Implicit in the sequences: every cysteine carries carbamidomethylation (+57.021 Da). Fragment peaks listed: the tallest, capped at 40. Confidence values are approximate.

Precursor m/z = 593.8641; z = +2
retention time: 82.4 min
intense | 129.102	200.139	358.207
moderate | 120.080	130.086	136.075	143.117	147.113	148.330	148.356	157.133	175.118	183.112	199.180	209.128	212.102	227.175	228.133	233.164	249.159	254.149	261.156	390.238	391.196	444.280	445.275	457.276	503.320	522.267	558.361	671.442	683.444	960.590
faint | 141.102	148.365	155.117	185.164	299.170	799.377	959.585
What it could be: {"NIYLILVPNK": "secure, 99%"}
Modifications: none
Elemental formula: C57H95N13O14
Calculated mass: 1185.7121 Da
Error: +1.3 ppm
Explained intensity: 58%
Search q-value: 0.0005
Measured neutral mass: 1185.714 Da
Peak identities: y(1)-H2O = 129.102; y(1)-NH3 = 130.086; imm(Y) = 136.075; y(1) = 147.113; internal LI-CO = 199.180; a(2) = 200.139; internal PN = 212.102; internal LI = 227.175; b(2) = 228.133; y(2) = 261.156; y(3) = 358.207; internal IYL = 390.238; b(3) = 391.196; y(4) = 457.276; internal IYLI = 503.320; y(6) = 683.444; y(8) = 959.585

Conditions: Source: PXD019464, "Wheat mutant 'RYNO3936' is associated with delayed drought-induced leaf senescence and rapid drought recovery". Sample origin: Triticum aestivum. Wheat mutant RYNO3936 and its wild-type parent Tugela DN were subjected to water deficit stress and re-watering. Leaf proteomes were compared over time (day 0, 7, 14, 21) by iTRAQ LC-MS. Leaf TCA/acetone protein extraction, reduction, MMTS alkylation, trypsin digestion, C18 stage-tip cleanup, iTRAQ labelling, LC-MS/MS on Orbitrap Fusion. Recorded for this sample: material: leaf. The protease here was trypsin. The mass spectrometer was Orbitrap Fusion.